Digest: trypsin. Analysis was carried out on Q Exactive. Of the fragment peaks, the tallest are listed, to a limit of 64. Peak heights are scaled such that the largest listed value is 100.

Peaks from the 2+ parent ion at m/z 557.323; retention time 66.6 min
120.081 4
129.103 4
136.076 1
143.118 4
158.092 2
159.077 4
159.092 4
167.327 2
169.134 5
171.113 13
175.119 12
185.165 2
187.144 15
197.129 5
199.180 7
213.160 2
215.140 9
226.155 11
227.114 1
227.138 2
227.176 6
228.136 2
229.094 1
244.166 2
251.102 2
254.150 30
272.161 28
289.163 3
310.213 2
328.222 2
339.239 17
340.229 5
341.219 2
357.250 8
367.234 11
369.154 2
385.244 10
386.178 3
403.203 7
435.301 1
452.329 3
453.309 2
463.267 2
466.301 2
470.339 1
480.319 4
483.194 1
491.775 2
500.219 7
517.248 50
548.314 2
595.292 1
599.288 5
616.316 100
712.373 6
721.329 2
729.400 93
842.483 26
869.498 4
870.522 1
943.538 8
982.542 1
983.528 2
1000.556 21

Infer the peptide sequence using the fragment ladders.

At charge 2+, a precursor m/z of 557.323 gives a neutral mass of 1112.631 Da.

Reading the y ions from the C-terminus, with water plus a proton (19.018) as the start:
y1 175.119: +156.101 = R
y2 289.163: +114.044 = N
y3 403.203: +114.040 = N
y4 517.248: +114.045 = N
y5 616.316: +99.068 = V
y6 729.400: +113.084 = L/I
y7 842.483: +113.083 = L/I
y8 943.538: +101.055 = T
y9 1000.556: +57.018 = G
Mass difference, last y ion to MH+: 113.08 = L/I

b series (read from the N-terminus; start 1.007, a proton):
b2 171.113: +170.106 = maybe A + V, or G + L/I; order not shown
b3 272.161: +101.048 = T
b4 385.244: +113.083 = L/I

This spectrum was matched to LGTLLVNNNR, which has a computed mass of 1112.630 Da. These steps cannot tell L from I.

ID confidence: 99%
Assigned peaks: 175.119 is y1; 289.163 is y2; 403.203 is y3; 517.248 is y4; 616.316 is y5; 729.400 is y6; 842.483 is y7; 943.538 is y8; 1000.556 is y9; 171.113 is b2; 272.161 is b3; 385.244 is b4; 158.092 is y1-NH3; 386.178 is y3-NH3; 500.219 is y4-NH3; 599.288 is y5-NH3; 712.373 is y6-NH3; 463.267 is y8-H2O^2; 982.542 is y9-H2O; 983.528 is y9-NH3; 491.775 is y9-H2O^2; 254.150 is b3-H2O; 367.234 is b4-H2O; 480.319 is b5-H2O; 143.118 is a2; 244.166 is a3; 357.250 is a4; 548.314 is precursor-H2O^2; 159.077 is GT internal; 185.165 is LV-CO internal; 187.144 is TL-CO internal; 197.129 is TL-H2O internal; 199.180 is LL-CO internal; 213.160 is LV internal; 215.140 is TL internal; 227.176 is LL internal; 229.094 is NN internal; 310.213 is TLL-H2O internal; 328.222 is TLL internal